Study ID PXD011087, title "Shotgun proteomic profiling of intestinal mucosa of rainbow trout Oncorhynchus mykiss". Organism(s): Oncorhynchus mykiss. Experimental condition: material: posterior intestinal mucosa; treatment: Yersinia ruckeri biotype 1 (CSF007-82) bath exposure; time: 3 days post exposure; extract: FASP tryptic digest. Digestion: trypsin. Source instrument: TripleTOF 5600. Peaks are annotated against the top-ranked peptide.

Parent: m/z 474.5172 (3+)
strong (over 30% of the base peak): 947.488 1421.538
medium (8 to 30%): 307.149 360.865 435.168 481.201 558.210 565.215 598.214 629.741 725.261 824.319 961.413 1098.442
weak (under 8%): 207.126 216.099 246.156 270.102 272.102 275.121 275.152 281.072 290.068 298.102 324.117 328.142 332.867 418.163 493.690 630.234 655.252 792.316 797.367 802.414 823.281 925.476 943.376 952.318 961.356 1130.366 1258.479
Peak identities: 307.149: y2 | 725.261: y5 | 824.319: y6 | 481.201: y7^2+ | 1098.442: y8 | 1258.479: y9 | 629.741: y9^2+ | 598.214: b4 | 493.690: b7^2+ | 558.210: b8^2+ | 943.376: y7-H2O | 1421.538: prec
Possible peptides:
* YC(+57.02)HHVC(+57.02)EEC(+57.02)K: 99%
PTMs: carbamidomethylation on C2, carbamidomethylation on C6 and carbamidomethylation on C9 | Molecular formula: C57H84N18O19S3 | Mass error: -1.7 ppm | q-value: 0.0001 | From protein: OCIA domain containing 2 (ociad2, A0A8K9UPN2)